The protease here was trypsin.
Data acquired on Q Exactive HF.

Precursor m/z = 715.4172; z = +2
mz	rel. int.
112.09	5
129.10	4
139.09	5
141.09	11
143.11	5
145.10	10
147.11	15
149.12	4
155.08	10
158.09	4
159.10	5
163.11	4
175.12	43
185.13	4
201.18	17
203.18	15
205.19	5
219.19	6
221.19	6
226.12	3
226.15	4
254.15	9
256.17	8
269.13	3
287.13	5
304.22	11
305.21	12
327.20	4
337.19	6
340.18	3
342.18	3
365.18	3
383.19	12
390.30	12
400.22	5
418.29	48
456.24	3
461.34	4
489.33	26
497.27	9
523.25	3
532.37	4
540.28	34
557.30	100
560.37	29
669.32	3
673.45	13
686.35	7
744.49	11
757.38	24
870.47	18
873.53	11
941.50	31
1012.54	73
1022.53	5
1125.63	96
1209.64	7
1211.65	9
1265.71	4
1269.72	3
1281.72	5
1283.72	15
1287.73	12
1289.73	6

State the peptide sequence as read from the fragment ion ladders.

The 2+ precursor ion, m/z 715.4172, has neutral mass 1428.820 Da.

y ladder as read from the C-terminus, with water plus a proton (19.018) as the base:
y1 175.12: +156.10 = R
y ion 557.30: +382.18 = an unresolved gap
y ion 686.35: +129.05 = E
y ion 757.38: +71.03 = A
y ion 870.47: +113.09 = L/I
y ion 941.50: +71.03 = A
y ion 1012.54: +71.04 = A
MH+ exceeds the last y ion by 417.29, corresponding to L/I with the terminal +304.21

We read the b series from the N-terminus, starting from a proton (1.007):
b1 418.29: +417.28 = L/I with the terminal +304.21
b2 489.33: +71.04 = A
b3 560.37: +71.04 = A
b4 673.45: +113.08 = L/I
b5 744.49: +71.04 = A
b6 873.53: +129.04 = E

These steps get as far as [iTRAQ8plex]-LAALAE[382.18 Da]R, leaving the gaps open. L stands for leucine or isoleucine, which have the same mass.

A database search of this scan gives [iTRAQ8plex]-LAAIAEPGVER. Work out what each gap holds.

The gap of 382.18 is PGVE, calculated 382.185.
Whole peptide: calculated 1428.824 Da, measured 1428.820.

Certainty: 0.99
Labelled peaks:
mz,ion
175.12,y1
557.30,y5
686.35,y6
757.38,y7
870.47,y8
941.50,y9
1012.54,y10
418.29,b1
489.33,b2
560.37,b3
673.45,b4
744.49,b5
873.53,b6
158.09,y1-17
287.13,y2-17
540.28,y5-17
669.32,y6-17
390.30,a1
461.34,a2
532.37,a3
155.08,int(PG)
185.13,int(AI)
254.15,int(PGV)
256.17,int(AAI)
327.20,int(AAIA)
383.19,int(EPGV)
112.09,imm(R-17)